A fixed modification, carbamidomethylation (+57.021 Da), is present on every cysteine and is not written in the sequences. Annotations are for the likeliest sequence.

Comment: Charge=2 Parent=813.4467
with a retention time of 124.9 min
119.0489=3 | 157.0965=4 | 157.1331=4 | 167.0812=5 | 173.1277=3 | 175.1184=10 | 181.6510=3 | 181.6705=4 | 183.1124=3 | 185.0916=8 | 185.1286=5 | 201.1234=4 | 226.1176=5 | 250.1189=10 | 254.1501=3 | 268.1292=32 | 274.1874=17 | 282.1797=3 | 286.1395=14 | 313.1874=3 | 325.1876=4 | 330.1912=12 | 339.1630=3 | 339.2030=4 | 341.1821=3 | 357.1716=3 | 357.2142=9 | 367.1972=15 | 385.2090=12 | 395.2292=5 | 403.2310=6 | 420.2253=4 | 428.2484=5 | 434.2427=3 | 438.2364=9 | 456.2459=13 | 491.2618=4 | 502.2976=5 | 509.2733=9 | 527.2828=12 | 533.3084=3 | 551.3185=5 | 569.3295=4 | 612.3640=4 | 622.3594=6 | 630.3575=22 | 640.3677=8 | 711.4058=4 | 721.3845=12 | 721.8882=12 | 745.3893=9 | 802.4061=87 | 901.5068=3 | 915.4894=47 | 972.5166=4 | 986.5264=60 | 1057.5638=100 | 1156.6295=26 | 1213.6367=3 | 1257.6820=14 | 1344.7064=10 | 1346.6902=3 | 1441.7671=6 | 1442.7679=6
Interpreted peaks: 175.12 [y1] | 274.19 [y2] | 403.23 [y3] | 502.30 [y4] | 630.36 [y5] | 745.39 [y6] | 802.41 [y7] | 915.49 [y8] | 986.53 [y9] | 1057.56 [y10] | 1156.63 [y11] | 1257.68 [y12] | 1344.71 [y13] | 1441.77 [y14] | 721.38 [y14^2] | 185.13 [b2] | 282.18 [b3] | 569.33 [b6] | 640.37 [b7] | 711.41 [b8] | 551.32 [b6-18] | 622.36 [b7-18] | 157.13 [a2] | 157.10 [PS-28 internal] | 167.08 [PS-18 internal] | 173.13 [TV-28 internal] | 183.11 [TV-18 internal] | 185.09 [PS internal] | 201.12 [TV internal] | 268.13 [PST-18 internal] | 286.14 [PST internal] | 313.19 [AALG internal] | 385.21 [PSTV internal] | 456.25 [QVEV internal] | 527.28 [PSTVAA internal] | 721.89 [y14^2 M+1] | 1442.77 [y14 M+1]
Peptide call: LAPSTVAALGDQVEVR
Posterior probability: 99%
PTMs: none; Theoretical neutral mass: 1624.8784 Da; Mass error: +0.3 ppm; Share of listed intensity explained: 81%; Bond coverage: 14 of 15; Source protein: D-3-phosphoglycerate dehydrogenase (serA, P9WNX3); Location: 12-27; Stretches of unproven order: L1-A2

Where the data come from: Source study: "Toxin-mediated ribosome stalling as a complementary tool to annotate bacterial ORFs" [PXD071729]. Material from Mycobacterium tuberculosis H37Rv was analysed. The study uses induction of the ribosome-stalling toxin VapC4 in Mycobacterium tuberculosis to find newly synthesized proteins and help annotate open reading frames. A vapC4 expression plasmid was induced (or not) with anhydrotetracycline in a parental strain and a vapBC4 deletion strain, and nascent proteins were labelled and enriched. The digestion used trypsin. Measurements were performed with Orbitrap Eclipse as the instrument.